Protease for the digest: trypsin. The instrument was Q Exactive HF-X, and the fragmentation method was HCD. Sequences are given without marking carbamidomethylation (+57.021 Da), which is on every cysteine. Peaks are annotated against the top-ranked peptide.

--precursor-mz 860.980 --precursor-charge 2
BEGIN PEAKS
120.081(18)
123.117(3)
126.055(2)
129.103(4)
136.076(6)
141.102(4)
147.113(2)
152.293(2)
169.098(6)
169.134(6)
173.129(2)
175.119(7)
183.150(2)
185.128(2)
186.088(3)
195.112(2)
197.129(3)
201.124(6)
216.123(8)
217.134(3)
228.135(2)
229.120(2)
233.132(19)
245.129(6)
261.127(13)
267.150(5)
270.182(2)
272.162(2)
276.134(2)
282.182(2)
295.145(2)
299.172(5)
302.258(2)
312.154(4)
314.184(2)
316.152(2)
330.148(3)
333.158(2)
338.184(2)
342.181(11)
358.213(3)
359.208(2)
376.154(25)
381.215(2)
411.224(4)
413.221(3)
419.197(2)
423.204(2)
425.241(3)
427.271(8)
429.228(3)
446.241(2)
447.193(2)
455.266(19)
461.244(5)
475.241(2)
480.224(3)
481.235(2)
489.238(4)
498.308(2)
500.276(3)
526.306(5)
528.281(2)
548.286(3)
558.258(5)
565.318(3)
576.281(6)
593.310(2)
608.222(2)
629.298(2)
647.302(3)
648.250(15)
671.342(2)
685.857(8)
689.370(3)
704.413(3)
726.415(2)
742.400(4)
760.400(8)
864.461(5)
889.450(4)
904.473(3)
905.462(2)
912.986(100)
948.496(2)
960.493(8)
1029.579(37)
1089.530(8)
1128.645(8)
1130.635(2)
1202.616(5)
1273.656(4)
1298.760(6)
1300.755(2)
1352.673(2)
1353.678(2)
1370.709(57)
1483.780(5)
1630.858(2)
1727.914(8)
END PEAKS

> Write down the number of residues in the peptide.
Length: 15 residues.

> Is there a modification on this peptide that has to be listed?
No.

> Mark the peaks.
  1029.579 y9
  120.081 imm. F
  1128.645 y10
  175.119 y1
  576.281 b5-NH3
  1298.760 y12
  267.150 a2
  565.318 a5
  704.413 y6
  480.224 b4
  358.213 y3-NH3
  295.145 b2
  593.310 b5
  423.204 b3

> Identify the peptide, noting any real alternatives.
FFQGLVPLDVVMVTR (99%)

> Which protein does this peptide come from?
Heterogeneous nuclear ribonucleoprotein, putative (Esi_0004_0283, D8LML1), residues 109 to 123.

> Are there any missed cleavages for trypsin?
The peptide contains none.